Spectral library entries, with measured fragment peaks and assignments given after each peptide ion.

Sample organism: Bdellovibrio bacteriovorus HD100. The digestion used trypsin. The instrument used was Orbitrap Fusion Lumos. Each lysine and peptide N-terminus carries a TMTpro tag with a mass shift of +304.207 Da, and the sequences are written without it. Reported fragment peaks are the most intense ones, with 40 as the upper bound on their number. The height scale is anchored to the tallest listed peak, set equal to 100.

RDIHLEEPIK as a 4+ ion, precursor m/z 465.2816
183.149	7	?
209.092	2	int(EP-H2O)
226.822	14	?
227.102	6	int(EP)
230.170	4	?
233.180	2	?
266.835	5	?
276.166	5	b4+++
288.674	5	b2++
305.214	5	whole tag
331.233	6	y3++
338.133	4	?
347.543	4	?
356.875	15	b6+++
393.886	9	?
399.748	29	?
399.889	6	b7+++
413.746	75	b4++
432.240	8	b8+++
451.319	100	y1
456.290	19	?
470.288	26	b5++
520.811	12	?
534.809	45	b6++
564.403	19	y2
585.333	21	?
590.323	6	b7-H2O++
599.330	54	b7++
647.856	7	b8++
661.455	7	y3
665.347	2	?
672.400	3	b3-NH3
689.424	2	b3
826.486	3	b4
911.487	2	?
914.492	2	?
1015.545	2	?
1037.523	2	?
1040.530	2	?
1042.539	2	?
Probability correct: 0.99

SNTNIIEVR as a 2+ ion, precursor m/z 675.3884
226.814	11	?
226.830	11	?
230.170	6	?
257.161	5	y2-NH3
274.187	45	y2
352.188	4	?
361.193	4	?
392.246	4	b1
395.223	3	?
403.229	3	y3
417.735	6	?
451.765	3	?
506.289	4	b2
516.313	5	y4
607.337	7	b3
629.396	3	y5
653.373	4	?
666.383	5	prec-H2O++
666.878	7	prec-NH3++
721.379	28	b4
726.413	4	y6-NH3
743.439	4	y6
806.469	6	a5
834.463	27	b5
844.488	5	y7
941.505	4	y8-NH3
947.549	10	b6
958.528	7	y8
1045.557	7	?
1076.588	18	b7
1120.607	10	?
1171.606	11	?
1175.634	10	?
1188.633	100	?
1192.643	97	?
1194.651	66	?
1216.628	4	?
1217.630	6	?
1220.634	6	?
1222.645	4	?
Probability correct: 0.99

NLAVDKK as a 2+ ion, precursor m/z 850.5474
226.819	64	?
230.170	12	?
233.180	10	?
233.762	4	?
305.213	13	whole tag
331.048	4	?
388.288	7	?
419.257	21	b1
442.314	11	?
451.321	7	y1
532.341	13	b2
603.377	26	b3
625.392	7	b6++
702.446	15	b4
722.485	7	?
726.498	8	?
728.501	6	?
745.431	7	?
761.466	6	?
817.474	28	b5
837.513	6	?
841.544	7	prec-H2O++
842.036	22	prec-NH3++
843.528	4	?
843.774	5	?
883.619	36	y2
998.650	24	y3
1097.720	11	y4
1156.010	5	?
1168.752	12	y5
1249.775	8	b6
1377.830	5	?
1395.885	9	?
1467.911	8	?
1470.925	9	?
1521.929	8	?
1526.940	5	?
1538.953	100	?
1542.959	53	?
1544.970	66	?
Probability correct: 0.99

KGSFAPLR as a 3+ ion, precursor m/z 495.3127
226.816	11	?
226.832	5	?
230.170	6	?
233.180	5	?
271.176	4	y2-NH3
283.103	3	?
354.176	3	?
355.265	3	?
368.229	11	y3-NH3
369.260	3	b1++
385.255	7	y3
441.287	8	b3++
456.292	4	y4
500.825	8	?
514.321	3	?
514.822	19	b4++
536.342	9	?
550.340	40	b5++
590.360	4	?
598.867	3	b6++
653.386	8	?
661.398	10	?
661.896	100	?
663.901	47	?
664.906	58	?
747.411	12	y7
867.499	4	?
938.538	5	?
1090.615	6	?
1099.646	5	?
1161.649	68	?
1163.642	20	?
1165.648	12	?
1169.670	32	?
1171.680	16	?
1173.689	30	?
1175.688	16	?
1189.643	9	?
1190.645	9	?
1201.676	4	?
Probability correct: 0.99

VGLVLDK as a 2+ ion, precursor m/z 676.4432
226.821	42	?
230.170	26	?
232.176	6	?
233.179	14	?
304.229	3	?
305.214	37	whole tag
361.182	17	?
376.287	37	a1
388.288	12	?
404.281	82	b1
404.315	4	?
451.318	88	y1
461.303	33	b2
518.292	3	?
546.391	19	a3
566.345	40	y2
574.386	63	b3
645.460	7	a4
659.242	6	?
667.438	4	prec-H2O++
673.454	73	b4
679.428	54	y3
778.497	32	y4
786.539	34	b5
787.465	5	?
791.480	7	?
891.579	11	y5
901.565	57	b6
901.674	4	?
919.578	8	?
927.997	4	?
948.601	61	y6
1047.670	14	?
1119.706	7	?
1122.712	15	?
1190.619	8	?
1190.747	82	?
1194.752	100	?
1196.762	65	?
1222.749	4	?
Probability correct: 0.99

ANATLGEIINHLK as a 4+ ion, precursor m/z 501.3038
149.418	4	?
226.822	100	?
240.133	3	?
300.156	8	int(LGE)
305.213	6	whole tag
308.691	4	?
321.214	4	?
322.686	9	?
342.222	4	?
342.270	4	?
351.234	6	y3++
376.250	8	b1
395.753	8	?
404.284	11	?
451.319	23	y1
490.292	18	b2
517.366	17	?
521.340	5	y6++
533.338	6	a3
561.329	19	b3
564.403	19	y2
614.374	9	y8++
616.433	11	?
644.367	11	b4-H2O
662.380	9	b4
670.915	4	y9++
671.413	5	y9++ iso1
701.459	5	y3
745.487	6	?
802.502	22	?
815.497	4	y4
859.562	4	?
1155.971	5	?
1303.606	4	?
1707.143	4	?
Probability correct: 0.99